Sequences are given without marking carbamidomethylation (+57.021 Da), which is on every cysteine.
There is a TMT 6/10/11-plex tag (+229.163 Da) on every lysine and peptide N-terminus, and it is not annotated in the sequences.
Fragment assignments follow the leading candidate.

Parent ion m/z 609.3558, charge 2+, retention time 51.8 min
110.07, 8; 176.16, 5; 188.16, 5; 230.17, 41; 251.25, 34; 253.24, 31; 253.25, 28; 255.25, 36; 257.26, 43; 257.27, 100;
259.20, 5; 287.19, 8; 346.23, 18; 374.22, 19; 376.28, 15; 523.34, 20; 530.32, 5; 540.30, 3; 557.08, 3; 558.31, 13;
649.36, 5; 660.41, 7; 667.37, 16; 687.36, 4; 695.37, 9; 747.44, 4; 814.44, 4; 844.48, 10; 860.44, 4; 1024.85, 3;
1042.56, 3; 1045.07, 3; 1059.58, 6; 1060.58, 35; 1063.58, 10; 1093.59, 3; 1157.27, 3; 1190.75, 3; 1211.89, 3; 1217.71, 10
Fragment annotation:
376.28,y1+
523.34,y2+
660.41,y3+
747.44,y4+
844.48,y5+
287.19,b1+
374.22,b2+
558.31,b4+
695.37,b5+
540.30,b4-H2O+
259.20,a1+
346.23,a2+
530.32,a4+
667.37,a5+
1217.71,prec+
110.07,H immonium
230.17,intact tag
Likeliest peptide: GSPSHFK
Est. probability: 0.99
Alternatives: -
Molecular formula: C50[13C]8H90N12[15N]2O14
Precursor mass error: +0.0 ppm
Intensity explained: 36%
Bonds covered: 6 of 6
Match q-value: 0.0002
Source protein: VWFD domain-containing protein (MGAL_10B092382A, A0A8B6HNF8)
Taxon: Mytilus galloprovincialis
Order not shown by the fragments: none

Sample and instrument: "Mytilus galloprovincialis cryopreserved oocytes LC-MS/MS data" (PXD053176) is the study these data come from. The sample was taken from Mytilus galloprovincialis. The sample: material: oocytes; multiplexed conditions: seawater control, DMSO 1.5 M, ethylene glycol 1.5 M, each cryoprotectant with flash freezing or monitored slow freezing; fraction: 6. Digestion: trypsin. Acquisition was done on LTQ Orbitrap Elite.